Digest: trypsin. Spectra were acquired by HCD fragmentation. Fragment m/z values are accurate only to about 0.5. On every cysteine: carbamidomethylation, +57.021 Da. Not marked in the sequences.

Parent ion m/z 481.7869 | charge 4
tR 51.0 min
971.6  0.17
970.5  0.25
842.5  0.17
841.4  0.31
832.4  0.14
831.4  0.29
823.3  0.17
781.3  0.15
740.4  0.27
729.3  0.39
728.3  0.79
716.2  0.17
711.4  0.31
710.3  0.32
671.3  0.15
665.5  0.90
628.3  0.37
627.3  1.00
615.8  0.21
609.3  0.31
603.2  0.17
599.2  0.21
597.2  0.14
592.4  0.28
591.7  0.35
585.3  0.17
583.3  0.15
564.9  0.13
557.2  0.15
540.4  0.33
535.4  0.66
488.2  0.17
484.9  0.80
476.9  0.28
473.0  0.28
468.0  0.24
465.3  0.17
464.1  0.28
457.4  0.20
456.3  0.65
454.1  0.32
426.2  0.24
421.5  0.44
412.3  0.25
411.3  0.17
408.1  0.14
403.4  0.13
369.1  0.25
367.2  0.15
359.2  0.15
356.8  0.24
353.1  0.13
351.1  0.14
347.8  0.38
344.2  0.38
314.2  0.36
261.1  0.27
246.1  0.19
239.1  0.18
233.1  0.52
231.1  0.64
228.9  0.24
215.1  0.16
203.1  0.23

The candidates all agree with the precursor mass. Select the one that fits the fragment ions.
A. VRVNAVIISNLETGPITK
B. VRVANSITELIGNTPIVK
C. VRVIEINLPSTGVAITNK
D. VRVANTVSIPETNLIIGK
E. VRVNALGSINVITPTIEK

VRVANSITELIGNTPIVK, option B.

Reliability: almost certain, 99%
Ion assignments:
| m/z | ion |
|---|---|
| 239.1 | b_2-NH3 |
| 246.1 | y_2 |
| 314.2 | b_6^2 |
| 359.2 | y_3 |
| 421.5 | b_8^2 or y_8^2 |
| 426.2 | b_4 |
| 456.3 | y_4 |
| 457.4 | y_4 13C |
| 540.4 | b_5 |
| 557.2 | y_5 |
| 609.3 | b_6-H2O or y_17^3 |
| 627.3 | b_6 |
| 628.3 | b_6 13C |
| 671.3 | y_6 |
| 728.3 | y_7 |
| 729.3 | y_7 13C |
| 740.4 | b_7 |
| 841.4 | y_8 or b_8 |
| 970.5 | b_9 |
| 971.6 | b_9 13C |